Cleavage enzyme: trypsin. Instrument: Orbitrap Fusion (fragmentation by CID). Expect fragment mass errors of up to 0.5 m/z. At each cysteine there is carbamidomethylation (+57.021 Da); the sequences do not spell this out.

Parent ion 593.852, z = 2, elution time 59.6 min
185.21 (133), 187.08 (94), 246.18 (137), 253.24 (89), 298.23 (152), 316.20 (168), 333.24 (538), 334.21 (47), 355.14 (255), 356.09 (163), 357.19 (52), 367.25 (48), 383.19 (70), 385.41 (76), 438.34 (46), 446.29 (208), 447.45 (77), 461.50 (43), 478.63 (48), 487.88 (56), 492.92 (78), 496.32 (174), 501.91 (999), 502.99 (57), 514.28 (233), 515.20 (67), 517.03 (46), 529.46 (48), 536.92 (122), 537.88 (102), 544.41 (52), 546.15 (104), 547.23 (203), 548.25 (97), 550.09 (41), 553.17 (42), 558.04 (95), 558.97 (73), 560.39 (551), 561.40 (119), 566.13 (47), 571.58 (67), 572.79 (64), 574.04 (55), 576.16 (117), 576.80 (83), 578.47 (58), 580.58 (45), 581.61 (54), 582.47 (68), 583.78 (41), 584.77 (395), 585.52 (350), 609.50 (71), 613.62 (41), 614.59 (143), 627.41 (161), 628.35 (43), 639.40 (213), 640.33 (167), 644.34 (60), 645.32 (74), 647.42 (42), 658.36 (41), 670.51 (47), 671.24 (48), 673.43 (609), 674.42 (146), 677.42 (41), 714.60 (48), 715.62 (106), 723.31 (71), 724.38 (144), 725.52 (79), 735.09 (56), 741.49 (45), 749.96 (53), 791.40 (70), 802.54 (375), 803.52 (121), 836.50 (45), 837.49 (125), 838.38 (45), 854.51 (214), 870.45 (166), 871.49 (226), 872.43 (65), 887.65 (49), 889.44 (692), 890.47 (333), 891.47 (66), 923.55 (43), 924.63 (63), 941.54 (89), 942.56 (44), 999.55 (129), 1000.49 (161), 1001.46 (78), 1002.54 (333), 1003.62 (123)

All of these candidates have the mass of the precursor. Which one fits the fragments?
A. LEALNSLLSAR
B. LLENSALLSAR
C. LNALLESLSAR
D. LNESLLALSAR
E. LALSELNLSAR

E, peptide LALSELNLSAR.

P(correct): 0.99
Interpreted peaks: 185.21 [b2], 246.18 [y2], 298.23 [b3], 316.20 [y3-NH3], 333.24 [y3], 367.25 [b4-H2O], 446.29 [y4], 447.45 [y4 13C], 496.32 [b5-H2O], 501.91 [y9²⁺], 514.28 [b5], 515.20 [b5 13C], 560.39 [y5], 561.40 [y5 13C], 584.77 [parent-H2O²⁺], 627.41 [b6], 628.35 [b6 13C], 673.43 [y6], 674.42 [y6 13C], 724.38 [b7-NH3], 725.52 [b7-NH3 13C], 741.49 [b7], 802.54 [y7], 803.52 [y7 13C], 836.50 [b8-H2O], 837.49 [b8-NH3], 838.38 [b8-NH3 13C], 854.51 [b8], 871.49 [y8-H2O], 889.44 [y8], 890.47 [y8 13C], 923.55 [b9-H2O], 941.54 [b9], 942.56 [b9 13C], 1002.54 [y9], 1003.62 [y9 13C]